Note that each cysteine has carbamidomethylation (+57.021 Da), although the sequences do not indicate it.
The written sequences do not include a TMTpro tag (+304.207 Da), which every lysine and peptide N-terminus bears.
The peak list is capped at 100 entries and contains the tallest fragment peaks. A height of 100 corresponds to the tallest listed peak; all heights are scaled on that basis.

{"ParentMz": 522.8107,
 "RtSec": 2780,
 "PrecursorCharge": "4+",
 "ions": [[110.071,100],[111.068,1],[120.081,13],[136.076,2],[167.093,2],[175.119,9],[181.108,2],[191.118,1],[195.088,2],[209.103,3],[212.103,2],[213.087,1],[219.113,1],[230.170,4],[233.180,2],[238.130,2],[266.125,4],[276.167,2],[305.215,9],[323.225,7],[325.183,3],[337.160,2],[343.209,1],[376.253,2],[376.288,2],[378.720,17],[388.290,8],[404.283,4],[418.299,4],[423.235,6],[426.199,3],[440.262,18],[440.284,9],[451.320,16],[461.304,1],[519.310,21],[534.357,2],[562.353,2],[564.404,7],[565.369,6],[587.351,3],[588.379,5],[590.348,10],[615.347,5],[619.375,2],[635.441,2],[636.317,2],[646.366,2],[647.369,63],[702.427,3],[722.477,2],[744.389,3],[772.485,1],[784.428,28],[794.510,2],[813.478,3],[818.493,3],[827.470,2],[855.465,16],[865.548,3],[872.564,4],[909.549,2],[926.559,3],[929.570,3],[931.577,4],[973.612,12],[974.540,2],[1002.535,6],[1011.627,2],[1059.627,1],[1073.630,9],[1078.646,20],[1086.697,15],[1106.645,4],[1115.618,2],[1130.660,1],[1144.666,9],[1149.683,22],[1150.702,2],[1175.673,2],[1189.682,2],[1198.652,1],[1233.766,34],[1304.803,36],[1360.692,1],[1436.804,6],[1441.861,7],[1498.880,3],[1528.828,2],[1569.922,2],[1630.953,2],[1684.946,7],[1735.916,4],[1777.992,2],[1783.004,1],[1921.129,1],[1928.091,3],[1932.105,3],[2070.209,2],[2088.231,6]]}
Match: VDAGHAFLTKPPAR (prob. 0.99)
Mods: only the fixed ones; Elemental formula: C83[13C]14H156N22[15N]4O24; Calculated mass: 2087.2137 Da; Mass error: +0.0 ppm; Cleavages seen: 12 of 13; From protein: Nuclear receptor co-repressor 2 (Ncor2, A0A0G2JU91); Residues: 1948-1961; Precursor neutral mass: 2087.214 Da
Fragment ions: 110.071 is immonium H | 647.369 is b4 | 1304.803 is y9 | 1233.766 is y8 | 784.428 is b5 | 519.310 is b2 | 440.262 is y4 | 855.465 is b6 | 1086.697 is y7 | 120.081 is immonium F | 973.612 is y6 | 590.348 is b3 | 305.215 is tag ion | 175.119 is y1 | 1684.946 is y13 | 1441.861 is y10 | 423.235 is y4-NH3 | 2088.231 is parent | 1002.535 is b7 | 404.283 is b1 | 872.564 is y5 | 266.125 is AGH internal | 209.103 is HA internal | 1498.880 is y11 | 167.093 is GH-CO internal | 794.510 is FLTK internal | 337.160 is AGHA internal | 827.470 is a6 | 562.353 is a3 | 1630.953 is b10-H2O | 619.375 is a4 | 181.108 is HA-CO internal | 974.540 is a7 | 534.357 is TK internal | 195.088 is GH internal | 1115.618 is b8 | 376.288 is a1 | 1569.922 is y12 | 343.209 is y3 | 191.118 is AF-CO internal | 219.113 is AF internal | 1198.652 is b9-H2O

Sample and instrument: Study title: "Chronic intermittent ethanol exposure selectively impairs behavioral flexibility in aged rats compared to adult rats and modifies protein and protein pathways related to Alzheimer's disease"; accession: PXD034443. The origin of the sample is Rattus norvegicus. Conditions of this sample: material: hippocampus; time: young adult (8 weeks old at start); tmt mix: ethanol gavage and water gavage rats; fraction: 13. Peptides were produced with trypsin as the protease. Spectra from Q Exactive HF.